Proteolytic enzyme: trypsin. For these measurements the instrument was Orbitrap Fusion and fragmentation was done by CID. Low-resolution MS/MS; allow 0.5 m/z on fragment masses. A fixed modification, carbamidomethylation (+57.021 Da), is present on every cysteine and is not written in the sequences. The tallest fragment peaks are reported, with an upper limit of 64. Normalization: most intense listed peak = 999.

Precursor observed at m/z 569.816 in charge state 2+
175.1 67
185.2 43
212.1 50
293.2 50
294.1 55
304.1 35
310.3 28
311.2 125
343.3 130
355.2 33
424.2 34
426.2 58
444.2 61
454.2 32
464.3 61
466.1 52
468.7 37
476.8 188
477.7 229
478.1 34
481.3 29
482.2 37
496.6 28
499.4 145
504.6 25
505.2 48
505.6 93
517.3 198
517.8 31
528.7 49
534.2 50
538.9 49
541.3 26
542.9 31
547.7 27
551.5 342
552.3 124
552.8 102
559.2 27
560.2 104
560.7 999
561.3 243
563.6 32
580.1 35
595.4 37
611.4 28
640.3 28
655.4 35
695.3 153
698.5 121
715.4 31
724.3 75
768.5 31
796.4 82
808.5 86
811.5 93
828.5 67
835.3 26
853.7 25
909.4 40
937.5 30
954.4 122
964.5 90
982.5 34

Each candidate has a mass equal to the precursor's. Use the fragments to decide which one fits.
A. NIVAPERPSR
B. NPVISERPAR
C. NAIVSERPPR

B; NPVISERPAR. Ion types: b and y; matched: 2 for A, 12 for B and 3 for C.

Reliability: 99%
Annotated peaks:
mz,ion
175.1,y1
343.3,y3
499.4,y4
715.4,y6
828.5,y7
464.3,y8^2
212.1,b2
311.2,b3
424.2,b4
640.3,b6
796.4,b7
964.5,b9
481.3,y4-H2O
611.4,y5-NH3
811.5,y7-NH3
909.4,y8-H2O
293.2,b3-H2O
294.1,b3-NH3
768.5,a7
560.7,precursor-H2O^2